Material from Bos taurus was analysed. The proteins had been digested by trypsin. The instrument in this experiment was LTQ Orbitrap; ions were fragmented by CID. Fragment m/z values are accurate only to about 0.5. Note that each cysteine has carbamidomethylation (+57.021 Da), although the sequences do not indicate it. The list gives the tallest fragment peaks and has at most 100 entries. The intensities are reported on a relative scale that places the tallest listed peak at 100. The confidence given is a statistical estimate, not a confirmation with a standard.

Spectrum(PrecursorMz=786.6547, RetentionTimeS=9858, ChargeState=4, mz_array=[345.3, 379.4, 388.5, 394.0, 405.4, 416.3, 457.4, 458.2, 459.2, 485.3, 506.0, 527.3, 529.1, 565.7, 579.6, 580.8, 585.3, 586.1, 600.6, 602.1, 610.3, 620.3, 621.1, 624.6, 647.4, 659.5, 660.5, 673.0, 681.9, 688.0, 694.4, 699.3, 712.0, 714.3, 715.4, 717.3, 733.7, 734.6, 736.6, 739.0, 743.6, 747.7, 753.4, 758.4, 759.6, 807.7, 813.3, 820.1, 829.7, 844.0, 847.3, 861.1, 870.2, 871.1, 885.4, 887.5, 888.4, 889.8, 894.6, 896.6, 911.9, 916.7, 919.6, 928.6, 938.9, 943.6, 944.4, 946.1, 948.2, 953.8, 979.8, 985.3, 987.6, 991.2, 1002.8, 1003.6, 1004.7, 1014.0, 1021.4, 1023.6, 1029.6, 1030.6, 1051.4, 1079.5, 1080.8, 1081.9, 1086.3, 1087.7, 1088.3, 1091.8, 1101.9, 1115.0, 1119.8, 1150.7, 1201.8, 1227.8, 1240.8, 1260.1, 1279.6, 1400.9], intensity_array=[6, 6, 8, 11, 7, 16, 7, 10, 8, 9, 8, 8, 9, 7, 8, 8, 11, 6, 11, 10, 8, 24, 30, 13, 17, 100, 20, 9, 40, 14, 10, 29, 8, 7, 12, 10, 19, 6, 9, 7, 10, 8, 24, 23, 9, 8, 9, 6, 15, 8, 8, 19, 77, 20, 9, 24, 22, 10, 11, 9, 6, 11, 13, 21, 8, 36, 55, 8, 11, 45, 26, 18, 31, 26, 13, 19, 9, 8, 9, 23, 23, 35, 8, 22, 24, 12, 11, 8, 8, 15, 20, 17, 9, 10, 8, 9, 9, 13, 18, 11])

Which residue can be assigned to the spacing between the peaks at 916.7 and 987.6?
For a gap of 70.9, the match is alanine (A), with residue mass 71.0.

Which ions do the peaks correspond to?
345.3: y3; 416.3: y4; 659.5: y7; 758.4: y8; 887.5: y9; 1002.8: y10; 733.7: y14²⁺; 870.2: y16²⁺; 943.6: y17²⁺; 1029.6: y19²⁺; 1079.5: y20²⁺; 1115.0: y21²⁺; 388.5: b3; 717.3: b6; 916.7: b8; 987.6: b9; 953.8: b17²⁺; 681.9: b18³⁺; 944.4: b17-H2O²⁺; 660.5: y7 iso1

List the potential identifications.
[Acetyl]-MLTAEEKAAVTAFWSKVHVDEVGGEALGR (0.99)

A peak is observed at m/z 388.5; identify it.
Peak at m/z 388.5, assigned b3: the first 3 residues (MLT), charge 1+.